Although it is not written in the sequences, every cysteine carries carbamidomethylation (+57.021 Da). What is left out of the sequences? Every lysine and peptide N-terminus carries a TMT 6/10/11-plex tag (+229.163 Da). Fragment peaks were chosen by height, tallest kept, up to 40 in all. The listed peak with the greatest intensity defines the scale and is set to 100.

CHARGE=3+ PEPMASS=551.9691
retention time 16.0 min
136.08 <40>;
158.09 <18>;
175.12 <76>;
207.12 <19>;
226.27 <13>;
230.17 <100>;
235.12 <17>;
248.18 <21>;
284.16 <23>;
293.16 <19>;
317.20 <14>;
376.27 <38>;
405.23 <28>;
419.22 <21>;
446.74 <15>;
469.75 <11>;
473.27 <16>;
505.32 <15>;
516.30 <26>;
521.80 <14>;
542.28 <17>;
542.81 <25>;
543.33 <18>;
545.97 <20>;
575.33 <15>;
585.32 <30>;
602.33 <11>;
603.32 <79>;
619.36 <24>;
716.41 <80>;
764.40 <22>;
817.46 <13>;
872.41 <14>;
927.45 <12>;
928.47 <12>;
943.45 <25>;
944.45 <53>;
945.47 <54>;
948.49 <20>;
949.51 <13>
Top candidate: GQTSPHTPNEK
ID confidence: firm, 99%
Mods: only the fixed ones | Chemical formula: C65[13C]8H118N18[15N]2O23 | Error: -2.0 ppm | Explained intensity: 44% | Cleavages seen: 7 of 10 | Protein match: Prolyl 3-hydroxylase 1 (P3H1, Q32P28) | Taxon: Homo sapiens | Neutral mass: 1652.885 Da
Matched peaks:
230.17 cleaved tag
716.41 y4
603.32 b4
376.27 y1
585.32 b4-H2O
516.30 b3
619.36 y3
419.22 b6++
545.97 prec-H2O+++
505.32 y2
575.33 a4
817.46 y5
469.75 b7++
602.33 y3-NH3

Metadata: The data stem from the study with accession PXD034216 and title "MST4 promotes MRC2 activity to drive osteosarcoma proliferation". The sample was taken from Homo sapiens. Experimental condition: strain: SaOS-2; material: osteosarcoma cells; tmt mix: MST4 overexpression and empty vector control, three replicates each. The protease used was trypsin. The instrument was Orbitrap Fusion, and the fragmentation method was HCD.